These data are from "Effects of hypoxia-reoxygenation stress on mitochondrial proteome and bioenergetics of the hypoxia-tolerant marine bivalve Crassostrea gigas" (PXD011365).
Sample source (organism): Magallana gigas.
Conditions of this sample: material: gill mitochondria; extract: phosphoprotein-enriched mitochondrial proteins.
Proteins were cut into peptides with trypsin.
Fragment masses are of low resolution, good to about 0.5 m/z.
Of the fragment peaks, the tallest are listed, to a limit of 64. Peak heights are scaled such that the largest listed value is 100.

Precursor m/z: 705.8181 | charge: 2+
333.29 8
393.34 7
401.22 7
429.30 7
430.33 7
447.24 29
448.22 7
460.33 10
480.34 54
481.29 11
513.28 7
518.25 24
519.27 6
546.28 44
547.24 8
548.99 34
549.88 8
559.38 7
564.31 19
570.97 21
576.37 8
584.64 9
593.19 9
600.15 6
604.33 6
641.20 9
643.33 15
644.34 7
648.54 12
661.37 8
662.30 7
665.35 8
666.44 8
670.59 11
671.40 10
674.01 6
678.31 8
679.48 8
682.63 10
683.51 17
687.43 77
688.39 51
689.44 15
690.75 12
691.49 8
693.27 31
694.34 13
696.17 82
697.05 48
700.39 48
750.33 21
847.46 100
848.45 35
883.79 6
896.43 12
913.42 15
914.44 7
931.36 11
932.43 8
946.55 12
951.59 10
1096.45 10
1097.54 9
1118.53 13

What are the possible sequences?
EYGDVFGYFTGR
How sure: firm

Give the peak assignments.
333.29 y3; 447.24 b4-H2O; 480.34 y4; 481.29 y4+i; 546.28 b5-H2O; 547.24 b5-H2O+i; 564.31 b5; 643.33 y5; 644.34 y5+i; 693.27 b6-H2O; 694.34 b6-H2O+i; 700.39 y6; 750.33 b7-H2O; 847.46 y7; 848.45 y7+i; 913.42 b8-H2O; 931.36 b8; 932.43 b8+i; 946.55 y8; 1118.53 y10

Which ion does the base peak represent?
m/z 847.46 is due to y7, that is, the last 7 residues (FGYFTGR), charge 1+.

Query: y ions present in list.
y3, y4, y5, y6, y7, y8 and y10.

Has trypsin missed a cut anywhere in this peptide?
There are none.

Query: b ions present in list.
b5 and b8.